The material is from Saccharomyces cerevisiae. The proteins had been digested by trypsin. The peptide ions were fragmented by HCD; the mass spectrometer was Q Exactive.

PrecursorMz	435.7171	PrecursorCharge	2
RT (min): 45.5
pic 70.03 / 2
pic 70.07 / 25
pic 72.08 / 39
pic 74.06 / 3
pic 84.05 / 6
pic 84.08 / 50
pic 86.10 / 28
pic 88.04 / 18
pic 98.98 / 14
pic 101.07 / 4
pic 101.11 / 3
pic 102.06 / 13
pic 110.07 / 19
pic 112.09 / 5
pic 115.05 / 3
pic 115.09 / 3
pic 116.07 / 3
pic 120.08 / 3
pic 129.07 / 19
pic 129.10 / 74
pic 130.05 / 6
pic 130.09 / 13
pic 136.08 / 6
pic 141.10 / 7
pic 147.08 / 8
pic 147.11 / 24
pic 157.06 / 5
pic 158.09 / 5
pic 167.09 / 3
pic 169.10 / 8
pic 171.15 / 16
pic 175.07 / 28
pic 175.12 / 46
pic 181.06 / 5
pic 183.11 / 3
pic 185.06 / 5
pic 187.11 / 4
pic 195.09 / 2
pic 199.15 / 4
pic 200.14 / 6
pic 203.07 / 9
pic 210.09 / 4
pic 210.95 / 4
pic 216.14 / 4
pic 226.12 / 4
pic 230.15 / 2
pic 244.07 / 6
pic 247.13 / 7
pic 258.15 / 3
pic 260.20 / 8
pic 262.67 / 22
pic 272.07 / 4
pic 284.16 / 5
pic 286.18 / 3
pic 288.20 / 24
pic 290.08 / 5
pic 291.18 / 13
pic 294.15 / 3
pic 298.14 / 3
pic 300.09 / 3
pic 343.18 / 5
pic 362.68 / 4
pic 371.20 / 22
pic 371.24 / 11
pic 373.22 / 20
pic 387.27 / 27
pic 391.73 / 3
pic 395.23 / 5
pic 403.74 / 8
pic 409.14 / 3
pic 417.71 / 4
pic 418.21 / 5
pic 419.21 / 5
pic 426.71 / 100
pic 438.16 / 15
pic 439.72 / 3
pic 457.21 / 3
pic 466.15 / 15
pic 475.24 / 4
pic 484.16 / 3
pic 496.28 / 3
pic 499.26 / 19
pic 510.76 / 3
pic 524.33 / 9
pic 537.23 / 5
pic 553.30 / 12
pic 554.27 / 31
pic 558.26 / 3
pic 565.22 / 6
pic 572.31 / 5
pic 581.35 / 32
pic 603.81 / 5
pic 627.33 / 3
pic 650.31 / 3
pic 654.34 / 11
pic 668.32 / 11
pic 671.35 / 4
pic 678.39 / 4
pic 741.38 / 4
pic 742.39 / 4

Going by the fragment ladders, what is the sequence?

The neutral mass is 869.420 Da for the 2+ precursor at m/z 435.7171.

Starting from water plus a proton (19.018), the y series reads from the C-terminus:
y1 175.12: +156.10 = R
y2 288.20: +113.08 = L/I
y3 387.27: +99.07 = V
y4 524.33: +137.06 = H
y5 581.35: +57.02 = G
y6 741.38: +160.03 = C(+57.02)
Between the last y ion and the whole peptide (MH+): 129.05 = E

b series | from N-terminus | start H+ (1.007):
b2 290.08: +289.07 = a gap that may be C(+57.02) + E (this step gives no order)
b4 484.16: +194.08 = a gap that may be G + H (this step gives no order)
Gap between the last b ion and the whole peptide (MH+, less water): 368.26 = an unassigned stretch

The spectrum is assigned to EC[Carbamidomethyl]GHVLR, calculated mass 869.418 Da. Note that the steps do not separate L from I.

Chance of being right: 0.99
Ion assignments: {"precursor-H2O 2+": 426.71, "y1": 175.12, "Imm-V": 72.08, "y5": 581.35, "Imm-L/I": 86.10, "y3": 387.27, "y2": 288.20, "y4 2+": 262.67, "y6 2+": 371.20, "Imm-H": 110.07, "b4-H2O": 466.15, "y5 2+": 291.18, "a1": 102.06, "y4": 524.33, "Imm-E-H2O": 84.05, "b5-H2O": 565.22, "b2": 290.08, "y1-NH3": 158.09, "Imm-R-NH3": 112.09, "y6-NH3 2+": 362.68, "y6": 741.38, "b2-H2O": 272.07, "b4": 484.16}